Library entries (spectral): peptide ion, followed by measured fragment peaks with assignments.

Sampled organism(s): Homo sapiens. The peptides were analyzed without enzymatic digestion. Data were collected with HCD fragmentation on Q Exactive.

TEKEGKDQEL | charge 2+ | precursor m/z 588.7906
84.045 12 immonium E-H2O
84.081 40 immonium K-NH3
86.097 25 immonium L/I
101.071 7 immonium Q
102.055 6 immonium E
104.071 6
110.071 18
122.081 6
129.102 100
132.102 14 y1
147.076 7
185.092 5
203.103 46 a2
218.112 7
231.098 48 b2
240.134 13
243.133 14 y2-H2O
259.091 7
359.192 5 b3
362.175 6
372.175 7 y3-NH3
465.235 16 y8-NH3++
473.746 61 y8++
488.236 16 b4
523.241 25 b9++
523.750 6
532.249 15
538.265 5 y9++
540.301 8
570.161 6
579.783 29 parent-H2O++
580.798 15
606.818 8
624.824 16
687.295 5
689.344 26 y6
798.375 7
815.382 15
818.387 35 y7
946.484 39 y8
Confidence: 0.99

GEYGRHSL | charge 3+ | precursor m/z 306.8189
70.066 6
72.081 4
84.045 7 immonium E-H2O
84.081 4
86.097 34 immonium L/I
96.045 2
102.055 11 immonium E
103.039 7
104.071 100
110.072 3 immonium H
122.081 7
124.039 5
127.075 3
129.102 8
132.102 7 y1
136.076 13 immonium Y
141.066 15
159.077 16 a2
173.092 4
173.129 2
185.117 7
187.071 6 b2
188.091 3
219.134 6 y2
247.109 3
270.170 4
285.161 5 y5++
288.180 33
301.146 5 parent-NH3+++
310.151 4
356.662 2
357.686 5 y6-H2O++
365.667 2
366.693 15 y6++
413.206 3
422.209 5 y7-H2O++
514.251 2 int YGRH
569.315 6 y5
594.300 2
619.297 4
Confidence: 0.99

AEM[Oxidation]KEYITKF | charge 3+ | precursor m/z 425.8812
102.055 23 immonium E
102.092 5
104.071 16
110.072 13
120.081 100 immonium F
122.081 12
129.102 89
132.102 22
136.076 28 immonium Y
155.082 9
166.086 40 y1
173.092 34 a2
201.087 17 b2
212.140 8 int TK-H2O
219.134 12
230.150 27 int TK
249.122 7
249.158 8
277.116 10
294.182 14 y2
368.169 8
368.709 7
370.667 7
395.229 18 y3
399.235 9
420.572 22
476.245 6
490.250 15
508.314 9 y4
538.279 10 y8++
554.773 8
573.311 13
574.341 6
574.819 9
579.339 9
593.794 7 y9-H2O++
599.351 6
671.377 6 y5
736.407 6
768.323 5 b6
Confidence: 0.99

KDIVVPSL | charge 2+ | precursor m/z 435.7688
61.706 3
64.956 3
70.066 100 immonium P
72.082 13 immonium V
84.081 24 immonium K-NH3
86.097 55 immonium L/I
104.071 5
122.081 8
123.117 5
129.102 9
132.102 39 y1
157.097 6 int PS-CO
167.082 4 int PS-H2O
183.149 11
185.092 24 int PS
201.123 5 y2-H2O
202.107 5
219.134 19 y2
226.119 3 b2-H2O
229.118 4 int DI
243.148 3
244.129 11 b2
298.176 16 y3-H2O
316.186 59 y3
328.186 8 int DIV
343.198 11
357.213 8 b3
415.255 4 y4
426.767 3 parent-H2O++
427.257 4 parent-NH3++
428.291 6
438.270 3 b4-H2O
442.267 4
456.282 22 b4
527.355 18 a5
537.338 4 b5-H2O
538.326 3 b5-NH3
555.350 72 b5
721.423 6 b7-H2O
739.434 13 b7
Confidence: 0.99

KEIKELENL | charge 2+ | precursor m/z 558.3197
84.045 13 immonium E-H2O
84.081 53 immonium K-NH3
86.097 100 immonium L/I
101.071 15
102.055 13 immonium E
110.072 12
120.081 7
129.102 80
132.102 27 y1
136.076 52
173.092 10
200.103 6
215.139 21
233.151 11
240.134 18 b2-H2O
242.150 10
243.132 11
246.145 9 y2
258.145 8 b2
265.118 22
279.137 23
293.114 13
371.229 11 b3
378.693 8
484.259 7 b8-NH3++
492.771 6 b8++
493.266 14
501.781 8
525.292 8
525.790 10
535.812 9
549.806 20 parent-NH3++
550.298 9
821.455 9
835.441 8
855.432 7
856.450 10
858.494 12 y7
870.497 13 b7
987.535 11 y8
Confidence: 0.95